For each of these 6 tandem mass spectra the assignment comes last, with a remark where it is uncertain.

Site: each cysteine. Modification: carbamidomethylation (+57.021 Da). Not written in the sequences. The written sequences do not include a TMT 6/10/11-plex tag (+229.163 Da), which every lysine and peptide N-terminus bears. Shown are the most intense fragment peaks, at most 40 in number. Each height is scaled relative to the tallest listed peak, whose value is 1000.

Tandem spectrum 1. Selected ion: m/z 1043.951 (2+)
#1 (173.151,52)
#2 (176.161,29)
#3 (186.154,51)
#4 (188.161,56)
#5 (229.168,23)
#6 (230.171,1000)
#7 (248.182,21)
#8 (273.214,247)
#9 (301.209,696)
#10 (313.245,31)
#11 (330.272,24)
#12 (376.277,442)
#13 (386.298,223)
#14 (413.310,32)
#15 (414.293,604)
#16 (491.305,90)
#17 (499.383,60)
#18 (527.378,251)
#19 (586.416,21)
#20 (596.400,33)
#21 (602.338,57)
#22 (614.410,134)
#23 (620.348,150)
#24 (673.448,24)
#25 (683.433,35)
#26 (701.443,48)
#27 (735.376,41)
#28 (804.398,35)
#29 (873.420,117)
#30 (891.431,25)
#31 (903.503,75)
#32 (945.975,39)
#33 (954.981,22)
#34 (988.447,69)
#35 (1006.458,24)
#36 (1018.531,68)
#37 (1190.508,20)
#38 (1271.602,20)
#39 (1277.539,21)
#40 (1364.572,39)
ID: AIISSSDDS[Phospho]S[Phospho]DEDK
Estimated confidence: 0.50
Other candidates: AIISSS[Phospho]DDSS[Phospho]DEDK (confidence 0.25); AIISSS[Phospho]DDS[Phospho]SDEDK (confidence 0.15)
Too few site-determining ions to place the modification firmly.
Marked peaks (top candidate): 230.171 cleaved tag, 273.214 a1, 301.209 b1, 376.277 y1, 386.298 a2, 414.293 b2, 491.305 y2, 499.383 a3, 527.378 b3, 586.416 a4, 596.400 b4-H2O, 602.338 y3-H2O, 614.410 b4, 620.348 y3, 673.448 a5, 683.433 b5-H2O, 701.443 b5, 735.376 y4, 804.398 y5-H3PO4, 903.503 b7, 1018.531 b8

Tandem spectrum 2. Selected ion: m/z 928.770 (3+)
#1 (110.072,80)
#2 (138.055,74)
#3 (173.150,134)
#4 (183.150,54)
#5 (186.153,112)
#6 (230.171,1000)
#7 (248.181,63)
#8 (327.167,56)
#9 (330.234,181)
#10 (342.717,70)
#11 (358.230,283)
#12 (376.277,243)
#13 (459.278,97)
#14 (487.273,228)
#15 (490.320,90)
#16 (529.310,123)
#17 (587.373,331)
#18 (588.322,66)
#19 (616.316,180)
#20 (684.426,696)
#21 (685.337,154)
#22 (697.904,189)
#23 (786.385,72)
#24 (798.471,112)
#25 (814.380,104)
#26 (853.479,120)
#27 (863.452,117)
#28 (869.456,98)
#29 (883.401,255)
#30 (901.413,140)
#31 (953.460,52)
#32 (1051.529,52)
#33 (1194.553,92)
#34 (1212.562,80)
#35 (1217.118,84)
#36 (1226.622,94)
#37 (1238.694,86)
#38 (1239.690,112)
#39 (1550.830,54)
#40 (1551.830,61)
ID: QEES[Phospho]ES[Phospho]PVDRPLTENPPNK
Estimated confidence: 0.85
Other candidates: QEESES[Phospho]PVDRPLT[Phospho]ENPPNK (confidence 0.10); QEES[Phospho]ESPVDRPLT[Phospho]ENPPNK (confidence 0.05)
Too few site-determining ions to place the modification firmly.
Marked peaks (top candidate): 230.171 cleaved tag, 330.234 a1, 342.717 y4++, 358.230 b1, 376.277 y1, 459.278 a2, 487.273 b2, 490.320 y2, 587.373 y3, 588.322 a3, 616.316 b3, 684.426 y4, 685.337 b4-H3PO4, 697.904 y10++, 798.471 y5, 814.380 b5-H3PO4, 853.479 y13++, 1238.694 y9, 1239.690 y9 isotope

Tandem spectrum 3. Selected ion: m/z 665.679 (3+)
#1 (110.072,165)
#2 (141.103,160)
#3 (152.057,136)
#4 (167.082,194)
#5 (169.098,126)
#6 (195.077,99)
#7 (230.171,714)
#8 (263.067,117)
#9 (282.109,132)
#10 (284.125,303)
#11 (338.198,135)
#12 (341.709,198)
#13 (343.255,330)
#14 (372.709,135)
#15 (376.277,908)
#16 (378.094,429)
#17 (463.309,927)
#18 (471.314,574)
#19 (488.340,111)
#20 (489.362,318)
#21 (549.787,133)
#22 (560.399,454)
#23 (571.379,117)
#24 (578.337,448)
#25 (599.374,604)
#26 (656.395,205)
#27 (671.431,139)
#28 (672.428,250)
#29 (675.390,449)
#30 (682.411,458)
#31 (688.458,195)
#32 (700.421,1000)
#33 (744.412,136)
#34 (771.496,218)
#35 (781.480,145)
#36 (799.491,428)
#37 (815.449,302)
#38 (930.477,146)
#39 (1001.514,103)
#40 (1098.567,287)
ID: LQQTVPADAS[Phospho]PDSK
Estimated confidence: 0.99
Marked peaks: 141.103 int. PA-CO, 169.098 int. PA, 230.171 cleaved tag, 284.125 int. PAD, 338.198 y4++, 343.255 b1, 372.709 y5-H3PO4++, 376.277 y1, 463.309 y2, 471.314 b2, 549.787 y9-H3PO4++, 571.379 a3, 578.337 y3, 599.374 b3, 672.428 a4, 675.390 y4, 682.411 b4-H2O, 700.421 b4, 744.412 y5-H3PO4, 771.496 a5, 781.480 b5-H2O, 799.491 b5, 815.449 y6-H3PO4, 930.477 y7-H3PO4, 1001.514 y8-H3PO4, 1098.567 y9-H3PO4

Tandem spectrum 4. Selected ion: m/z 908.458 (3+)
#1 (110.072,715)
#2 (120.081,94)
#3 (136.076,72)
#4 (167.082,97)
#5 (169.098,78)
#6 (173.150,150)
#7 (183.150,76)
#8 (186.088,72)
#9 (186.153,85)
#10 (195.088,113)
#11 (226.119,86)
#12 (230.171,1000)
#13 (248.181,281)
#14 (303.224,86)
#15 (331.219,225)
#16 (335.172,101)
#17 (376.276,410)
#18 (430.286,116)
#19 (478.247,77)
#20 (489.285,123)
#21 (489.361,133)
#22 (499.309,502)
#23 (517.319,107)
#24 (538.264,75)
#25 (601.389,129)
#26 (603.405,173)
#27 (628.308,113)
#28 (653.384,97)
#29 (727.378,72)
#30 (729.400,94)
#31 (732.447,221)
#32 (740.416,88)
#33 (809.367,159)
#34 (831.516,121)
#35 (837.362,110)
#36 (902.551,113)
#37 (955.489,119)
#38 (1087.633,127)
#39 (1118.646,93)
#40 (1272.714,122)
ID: TVS[Phospho]PGSVS[Phospho]PIHGQGQAVENLK
Estimated confidence: 0.70
Other candidates: TVSPGS[Phospho]VS[Phospho]PIHGQGQAVENLK (confidence 0.25)
Too few site-determining ions to place the modification firmly.
Marked peaks (top candidate): 110.072 Imm-H, 186.088 int. GQ, 195.088 int. HG, 230.171 cleaved tag, 303.224 a1, 331.219 b1, 376.276 y1, 430.286 b2, 489.361 y2, 499.309 b3-H3PO4, 603.405 y3, 653.384 b5-H3PO4, 732.447 y4, 740.416 b6-H3PO4, 831.516 y5, 902.551 y6, 1087.633 y8, 1272.714 y10

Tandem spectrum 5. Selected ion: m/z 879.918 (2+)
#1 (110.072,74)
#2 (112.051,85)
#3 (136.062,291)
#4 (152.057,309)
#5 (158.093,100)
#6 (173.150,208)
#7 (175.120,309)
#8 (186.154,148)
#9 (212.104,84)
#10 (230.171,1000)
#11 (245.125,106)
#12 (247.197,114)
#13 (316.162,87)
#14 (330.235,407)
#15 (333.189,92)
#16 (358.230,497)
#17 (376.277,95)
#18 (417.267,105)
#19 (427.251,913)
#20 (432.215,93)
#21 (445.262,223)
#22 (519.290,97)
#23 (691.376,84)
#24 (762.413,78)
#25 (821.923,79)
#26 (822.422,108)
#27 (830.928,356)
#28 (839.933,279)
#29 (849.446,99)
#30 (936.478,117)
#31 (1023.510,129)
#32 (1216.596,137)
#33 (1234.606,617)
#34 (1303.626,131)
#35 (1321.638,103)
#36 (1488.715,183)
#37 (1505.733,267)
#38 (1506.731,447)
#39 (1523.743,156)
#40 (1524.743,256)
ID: QS[Phospho]PNSSSAATSVASR
Estimated confidence: 0.95
Marked peaks: 158.093 y1-NH3, 175.120 y1, 212.104 int. PN, 230.171 cleaved tag, 245.125 y2-NH3, 316.162 y3-NH3, 330.235 a1, 333.189 y3, 358.230 b1, 427.251 b2-H3PO4, 519.290 y5, 691.376 y7, 762.413 y8, 830.928 p-H3PO4++, 849.446 y9, 936.478 y10, 1023.510 y11, 1216.596 y13-H2O, 1234.606 y13, 1303.626 y14-H3PO4

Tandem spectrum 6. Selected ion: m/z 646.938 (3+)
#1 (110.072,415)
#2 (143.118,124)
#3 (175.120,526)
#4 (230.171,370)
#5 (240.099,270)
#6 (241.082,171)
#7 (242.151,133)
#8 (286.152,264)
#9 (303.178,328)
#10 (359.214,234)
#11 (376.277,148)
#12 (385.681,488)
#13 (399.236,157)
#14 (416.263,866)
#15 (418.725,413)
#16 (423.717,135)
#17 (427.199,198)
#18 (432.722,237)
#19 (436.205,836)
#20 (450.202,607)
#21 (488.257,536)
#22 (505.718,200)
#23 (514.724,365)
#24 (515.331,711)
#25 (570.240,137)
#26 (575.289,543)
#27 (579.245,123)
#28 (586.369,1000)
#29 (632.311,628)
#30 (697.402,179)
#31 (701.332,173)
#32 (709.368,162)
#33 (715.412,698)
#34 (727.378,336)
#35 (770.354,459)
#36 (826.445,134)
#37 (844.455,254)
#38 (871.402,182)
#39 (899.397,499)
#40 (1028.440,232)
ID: EESGS[Phospho]S[Phospho]EEEAVLQR
Estimated confidence: 0.98
Marked peaks: 175.120 y1, 230.171 cleaved tag, 242.151 int. LQ, 286.152 y2-NH3, 303.178 y2, 359.214 b1, 399.236 y3-NH3, 416.263 y3, 488.257 b2, 515.331 y4, 575.289 b3, 586.369 y5, 632.311 b4, 697.402 y6-H2O, 701.332 b5-H3PO4, 715.412 y6, 826.445 y7-H2O, 844.455 y7

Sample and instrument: The sample analysed here came from Mus musculus.